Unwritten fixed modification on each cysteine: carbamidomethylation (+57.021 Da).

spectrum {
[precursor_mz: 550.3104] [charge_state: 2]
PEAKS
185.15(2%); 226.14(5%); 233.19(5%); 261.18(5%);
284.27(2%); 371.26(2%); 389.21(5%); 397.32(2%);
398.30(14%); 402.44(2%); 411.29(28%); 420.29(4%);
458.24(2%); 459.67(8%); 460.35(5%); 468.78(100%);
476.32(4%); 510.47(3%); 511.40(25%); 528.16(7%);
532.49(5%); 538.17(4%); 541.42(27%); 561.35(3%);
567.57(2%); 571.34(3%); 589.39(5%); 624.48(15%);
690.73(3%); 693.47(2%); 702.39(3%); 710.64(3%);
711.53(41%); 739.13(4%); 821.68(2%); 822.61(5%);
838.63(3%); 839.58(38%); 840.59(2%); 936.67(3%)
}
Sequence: YPQSLINVR(+10)
ID confidence: 99%
Could also be: nothing close
PTMs: a heavy SILAC label on R9
Precursor error: +0.1 ppm
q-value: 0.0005
Protein match: Phosphoglucosamine mutase (glmM, A6QJ02)
Position in protein: 371-379
Protein's organism: Staphylococcus aureus
Stretches of unproven order: none
Peak labels: 185.15 [y1] | 233.19 [a2] | 261.18 [b2] | 284.27 [y2] | 371.26 [b3-H2O] | 389.21 [b3] | 398.30 [y3] | 411.29 [y7-H2O^2] | 420.29 [y7^2] | 458.24 [b4-H2O] | 468.78 [y8^2] | 476.32 [b4] | 511.40 [y4] | 541.42 [prec-H2O^2] | 561.35 [a5] | 571.34 [b5-H2O] | 589.39 [b5] | 624.48 [y5] | 693.47 [y6-H2O] | 702.39 [b6] | 711.53 [y6] | 822.61 [y7-NH3] | 839.58 [y7] | 840.59 [y7 iso1] | 936.67 [y8]

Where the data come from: The sample analysed here came from Staphylococcus aureus subsp. aureus str. Newman. Sample details: strain: Newman; material: cells; medium: chemically defined medium without methionine; treatment: methionine addition after methionine deprivation; dose: 10 mM methionine. Proteins were subjected to digestion with trypsin. Fragments were measured at unit resolution, so match them within 0.5 m/z.